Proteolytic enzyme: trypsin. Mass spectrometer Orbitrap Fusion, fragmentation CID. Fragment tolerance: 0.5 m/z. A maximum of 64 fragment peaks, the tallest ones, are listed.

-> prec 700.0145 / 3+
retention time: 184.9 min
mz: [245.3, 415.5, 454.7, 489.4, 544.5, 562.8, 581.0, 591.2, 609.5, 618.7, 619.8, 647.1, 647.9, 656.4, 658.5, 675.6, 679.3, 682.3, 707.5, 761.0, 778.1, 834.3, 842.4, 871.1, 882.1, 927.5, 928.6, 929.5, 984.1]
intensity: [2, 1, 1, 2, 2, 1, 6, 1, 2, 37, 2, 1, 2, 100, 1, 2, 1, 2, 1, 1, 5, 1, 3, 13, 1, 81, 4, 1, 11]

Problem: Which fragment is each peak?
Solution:
| m/z | ion |
|---|---|
| 245.3 | y2 |
| 778.1 | b11++ |
| 842.4 | b12++ |
| 871.1 | b13++ |
| 927.5 | b14++ |
| 984.1 | b15++ |

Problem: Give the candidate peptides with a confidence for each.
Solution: [TMT6plex]-RES[Phospho]PESEGPIYEGLIL
Match confidence: 90%